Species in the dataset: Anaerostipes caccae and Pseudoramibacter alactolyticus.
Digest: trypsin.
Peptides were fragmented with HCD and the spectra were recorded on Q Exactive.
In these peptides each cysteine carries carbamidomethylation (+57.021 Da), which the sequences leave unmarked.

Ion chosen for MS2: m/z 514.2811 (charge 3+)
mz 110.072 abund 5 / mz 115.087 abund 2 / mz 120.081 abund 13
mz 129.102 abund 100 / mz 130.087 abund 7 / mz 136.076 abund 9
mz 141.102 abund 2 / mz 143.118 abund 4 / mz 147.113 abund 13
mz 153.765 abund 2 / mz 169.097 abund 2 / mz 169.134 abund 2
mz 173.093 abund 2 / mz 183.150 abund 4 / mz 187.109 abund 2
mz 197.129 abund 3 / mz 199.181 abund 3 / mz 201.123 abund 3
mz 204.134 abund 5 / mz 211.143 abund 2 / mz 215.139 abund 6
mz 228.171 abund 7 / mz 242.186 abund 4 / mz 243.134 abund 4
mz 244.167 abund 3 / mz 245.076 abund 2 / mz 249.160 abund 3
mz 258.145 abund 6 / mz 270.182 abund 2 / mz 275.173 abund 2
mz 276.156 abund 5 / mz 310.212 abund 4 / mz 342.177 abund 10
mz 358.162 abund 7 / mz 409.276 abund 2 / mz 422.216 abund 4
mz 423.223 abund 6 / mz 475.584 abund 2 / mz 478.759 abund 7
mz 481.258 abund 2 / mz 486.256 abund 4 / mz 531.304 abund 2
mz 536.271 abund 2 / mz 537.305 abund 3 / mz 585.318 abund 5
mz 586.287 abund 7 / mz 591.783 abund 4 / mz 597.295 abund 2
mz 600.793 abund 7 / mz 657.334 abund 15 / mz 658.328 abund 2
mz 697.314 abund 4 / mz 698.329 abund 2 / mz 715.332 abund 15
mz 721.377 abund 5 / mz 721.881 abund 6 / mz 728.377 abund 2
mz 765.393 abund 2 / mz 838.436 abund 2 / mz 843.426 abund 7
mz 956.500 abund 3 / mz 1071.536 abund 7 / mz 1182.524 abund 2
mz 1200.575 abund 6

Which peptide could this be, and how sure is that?
VKIEDLKEYFEK (99%)

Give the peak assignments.
120.081 imm. F, 129.102 y1-H2O, 130.087 y1-NH3, 136.076 imm. Y, 147.113 y1, 211.143 b2-NH3, 215.139 internal-IE-CO, 228.171 b2, 242.186 internal-KI, 243.134 internal-IE, 245.076 internal-ED, 258.145 y2-H2O, 276.156 y2, 358.162 y5 2+, 422.216 y6 2+, 423.223 y3, 478.759 y7 2+, 481.258 y11 3+, 486.256 internal-KIED, 536.271 y8 2+, 585.318 b5, 586.287 y4, 591.783 y9-H2O 2+, 600.793 y9 2+, 657.334 y10 2+, 697.314 y5-H2O, 715.332 y5, 721.377 y11 2+, 721.881 y11 2+ 13C, 843.426 y6, 956.500 y7, 1071.536 y8, 1200.575 y9